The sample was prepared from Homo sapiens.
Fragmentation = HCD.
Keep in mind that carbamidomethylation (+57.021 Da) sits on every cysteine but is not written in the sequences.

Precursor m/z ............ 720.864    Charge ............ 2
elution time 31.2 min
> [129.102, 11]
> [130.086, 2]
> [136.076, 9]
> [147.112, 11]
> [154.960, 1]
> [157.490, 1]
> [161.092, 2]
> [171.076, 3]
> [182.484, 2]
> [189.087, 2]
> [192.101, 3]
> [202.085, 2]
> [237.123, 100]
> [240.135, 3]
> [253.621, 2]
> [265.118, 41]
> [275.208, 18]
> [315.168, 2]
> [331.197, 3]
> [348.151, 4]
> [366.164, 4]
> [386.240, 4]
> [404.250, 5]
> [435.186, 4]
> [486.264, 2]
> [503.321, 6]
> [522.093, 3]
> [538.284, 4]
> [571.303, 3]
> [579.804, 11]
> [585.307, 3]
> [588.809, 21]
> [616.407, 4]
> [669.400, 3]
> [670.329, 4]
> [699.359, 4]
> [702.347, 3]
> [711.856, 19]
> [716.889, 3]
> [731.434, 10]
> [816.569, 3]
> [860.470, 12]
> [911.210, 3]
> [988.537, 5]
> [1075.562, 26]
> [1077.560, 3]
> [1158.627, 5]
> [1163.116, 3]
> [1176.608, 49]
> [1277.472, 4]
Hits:
1. TYTSQEDLVEKK (confidence 99%)
PTMs: none; Chemical formula: C62H101N15O24; Calculated monoisotopic mass: 1439.7144 Da; Matched intensity: 85%; From protein: Complement factor I (CFI, P05156); Location: 21-32; Protein's organism: Homo sapiens
Identified fragments:
  129.102 y1-18
  130.086 y1-17
  136.076 Y immonium
  147.112 y1
  161.092 internal TS-28
  171.076 internal TS-18
  189.087 internal TS
  237.123 a2
  265.118 b2
  275.208 y2
  348.151 b3-18
  366.164 b3
  386.240 y3-18
  404.250 y3
  435.186 b4-18
  503.321 y4
  538.284 y9^2
  579.804 y10-18^2
  588.809 y10^2
  616.407 y5
  711.856 p-18^2
  731.434 y6
  860.470 y7
  988.537 y8
  1075.562 y9
  1176.608 y10